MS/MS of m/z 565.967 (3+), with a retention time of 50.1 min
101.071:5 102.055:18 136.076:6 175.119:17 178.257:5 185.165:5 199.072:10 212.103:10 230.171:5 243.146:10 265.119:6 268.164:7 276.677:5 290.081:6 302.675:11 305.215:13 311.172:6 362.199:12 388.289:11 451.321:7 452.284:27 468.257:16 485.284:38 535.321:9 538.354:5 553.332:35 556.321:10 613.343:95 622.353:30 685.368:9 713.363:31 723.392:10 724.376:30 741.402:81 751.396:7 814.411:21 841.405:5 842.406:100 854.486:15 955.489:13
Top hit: (+304.21)-FTC(+57.02)EIQGAPNVR, very high, 99%
Molecular formula: C67[13C]7H119N19[15N]2O22S
Calculated monoisotopic mass: 1694.8735 Da
Share of listed intensity explained: 81%
Cleavages seen: 9 of 11
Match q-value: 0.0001
Taxon: Mus musculus
Marked peaks: 101.071 (immonium Q); 102.055 (immonium E); 175.119 (y1); 212.103 (internal PN); 243.146 (y4^2); 290.081 (internal C(+57.02)E); 305.215 (cleaved tag); 311.172 (internal PNV); 452.284 (b1); 468.257 (y4-NH3); 485.284 (y4); 535.321 (b2-H2O); 553.332 (b2); 556.321 (y5); 613.343 (y6); 685.368 (a3); 713.363 (b3); 724.376 (y7-NH3); 741.402 (y7); 814.411 (a4); 842.406 (b4); 854.486 (y8); 955.489 (b5)

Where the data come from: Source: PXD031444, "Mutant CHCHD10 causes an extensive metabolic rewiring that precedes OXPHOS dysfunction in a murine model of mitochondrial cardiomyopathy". Sample organism: Mus musculus. Recorded for this sample: material: heart. The enzyme used for digestion was trypsin. Precursors were fragmented using HCD; instrument: Orbitrap Fusion Lumos.